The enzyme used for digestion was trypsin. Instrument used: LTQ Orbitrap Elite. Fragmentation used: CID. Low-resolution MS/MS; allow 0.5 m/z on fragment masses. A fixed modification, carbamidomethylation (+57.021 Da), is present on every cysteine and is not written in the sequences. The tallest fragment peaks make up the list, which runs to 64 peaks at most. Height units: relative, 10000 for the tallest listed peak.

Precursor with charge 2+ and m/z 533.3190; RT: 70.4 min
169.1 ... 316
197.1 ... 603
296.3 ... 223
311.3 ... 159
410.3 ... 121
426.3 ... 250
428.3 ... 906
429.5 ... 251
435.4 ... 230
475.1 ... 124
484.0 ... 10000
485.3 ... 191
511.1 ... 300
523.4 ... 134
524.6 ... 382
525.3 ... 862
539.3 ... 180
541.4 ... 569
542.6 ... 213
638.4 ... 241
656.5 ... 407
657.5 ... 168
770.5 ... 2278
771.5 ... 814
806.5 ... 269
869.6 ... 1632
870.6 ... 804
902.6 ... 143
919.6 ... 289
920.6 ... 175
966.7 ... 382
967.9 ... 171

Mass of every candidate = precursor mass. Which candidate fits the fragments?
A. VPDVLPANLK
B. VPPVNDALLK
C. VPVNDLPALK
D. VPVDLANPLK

The answer is C. Tally of matched b and y ions: 9 for A, 7 for B, 15 for C and 11 for D.

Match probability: 0.99
What each peak is: {"a2": 169.1, "b2": 197.1, "b3": 296.3, "y4": 428.3, "y8++": 435.4, "y9++": 484.0, "b5": 525.3, "y5": 541.4, "y5 13C": 542.6, "y6": 656.5, "y6 13C": 657.5, "y7": 770.5, "y7 13C": 771.5, "b8": 806.5, "y8": 869.6, "y8 13C": 870.6, "b9-NH3": 902.6, "b9": 919.6, "b9 13C": 920.6, "y9": 966.7}